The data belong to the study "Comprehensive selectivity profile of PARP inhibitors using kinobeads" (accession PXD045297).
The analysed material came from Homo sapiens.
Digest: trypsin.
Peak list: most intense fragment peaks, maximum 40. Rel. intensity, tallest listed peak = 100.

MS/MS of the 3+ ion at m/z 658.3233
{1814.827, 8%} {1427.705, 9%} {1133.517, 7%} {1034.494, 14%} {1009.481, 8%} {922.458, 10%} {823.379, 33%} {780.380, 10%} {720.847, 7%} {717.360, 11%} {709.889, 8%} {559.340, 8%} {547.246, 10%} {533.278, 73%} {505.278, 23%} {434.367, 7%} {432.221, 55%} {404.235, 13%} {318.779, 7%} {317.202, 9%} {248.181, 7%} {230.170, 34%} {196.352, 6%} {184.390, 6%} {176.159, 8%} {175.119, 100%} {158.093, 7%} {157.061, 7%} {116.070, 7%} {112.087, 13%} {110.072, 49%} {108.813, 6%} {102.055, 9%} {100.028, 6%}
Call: (+229.16)-SSEPSTSEVHRDQER
Est. probability: 99%
Mods: a TMT 6/10/11-plex tag on the N-terminus | Bond coverage: 8 of 14 | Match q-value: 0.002 | From protein: Isoform 3 of Tyrosine-protein kinase Fer (FER, P16591-3) | Measured neutral mass: 1971.948 Da | Peptide ends: one end was not made by the enzyme
Peak identities:
102.06: immonium E
110.07: immonium H
112.09: immonium R-NH3
158.09: y1-NH3
175.12: y1
230.17: tag ion
317.20: b1
404.24: b2
432.22: y3
505.28: a3
533.28: b3
547.25: y4
717.36: b5
720.85: y12++
823.38: y6-NH3
922.46: y7-NH3
1034.49: b8